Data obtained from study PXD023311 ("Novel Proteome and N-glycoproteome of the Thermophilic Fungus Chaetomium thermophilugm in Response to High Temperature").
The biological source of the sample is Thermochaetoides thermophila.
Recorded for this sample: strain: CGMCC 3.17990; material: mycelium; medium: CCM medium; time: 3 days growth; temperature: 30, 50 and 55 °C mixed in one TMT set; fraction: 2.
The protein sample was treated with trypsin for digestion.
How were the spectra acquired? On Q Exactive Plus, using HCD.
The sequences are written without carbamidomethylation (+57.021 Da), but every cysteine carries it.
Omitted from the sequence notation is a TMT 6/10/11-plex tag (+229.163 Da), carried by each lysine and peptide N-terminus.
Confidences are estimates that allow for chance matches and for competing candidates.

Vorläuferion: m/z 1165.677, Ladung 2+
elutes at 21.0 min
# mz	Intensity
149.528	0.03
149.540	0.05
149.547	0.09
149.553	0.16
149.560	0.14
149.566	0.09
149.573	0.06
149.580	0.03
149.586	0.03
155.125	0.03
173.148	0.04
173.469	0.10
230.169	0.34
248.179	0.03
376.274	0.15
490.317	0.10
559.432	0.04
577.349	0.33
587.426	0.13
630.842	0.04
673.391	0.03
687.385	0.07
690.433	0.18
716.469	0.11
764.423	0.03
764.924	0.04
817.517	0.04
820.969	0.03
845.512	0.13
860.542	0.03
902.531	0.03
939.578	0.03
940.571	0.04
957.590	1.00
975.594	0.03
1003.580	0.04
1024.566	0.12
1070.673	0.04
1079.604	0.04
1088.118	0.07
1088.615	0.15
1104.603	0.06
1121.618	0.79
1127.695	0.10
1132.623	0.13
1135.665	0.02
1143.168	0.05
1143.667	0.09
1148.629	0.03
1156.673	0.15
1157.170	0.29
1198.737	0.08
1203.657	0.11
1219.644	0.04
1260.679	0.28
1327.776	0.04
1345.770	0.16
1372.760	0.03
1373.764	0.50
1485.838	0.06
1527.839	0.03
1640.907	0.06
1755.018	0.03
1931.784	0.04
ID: KEEGTEAGIPGIISNK - firm
Mods: only the fixed ones
Formula: C94[13C]12H179N22[15N]3O32
Calculated monoisotopic mass: 2329.3462 Da
Explained intensity: 67%
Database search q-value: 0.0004
Protein's organism: Chaetomium thermophilum
Measured neutral mass: 2329.339 Da
Order taken from the database: none
Identified fragments: 230.169: whole tag | 376.274: y1 | 490.317: y2 | 559.432: a1 | 577.349: y3 | 587.426: b1 | 630.842: b8 2+ | 687.385: b9 2+ | 690.433: y4 | 716.469: b2 | 764.423: b11 2+ | 764.924: b11 2+ isotope | 817.517: a3 | 820.969: b12 2+ | 845.512: b3 | 860.542: y6 | 902.531: b4 | 939.578: y7-H2O | 940.571: y7-NH3 | 957.590: y7 | 1003.580: b5 | 1070.673: y8 | 1127.695: y9 | 1132.623: b6 | 1156.673: p-H2O 2+ | 1157.170: p-NH3 2+ | 1198.737: y10 | 1203.657: b7 | 1260.679: b8 | 1327.776: y11 | 1345.770: a9 | 1373.764: b9 | 1485.838: y13 | 1527.839: b11 | 1640.907: b12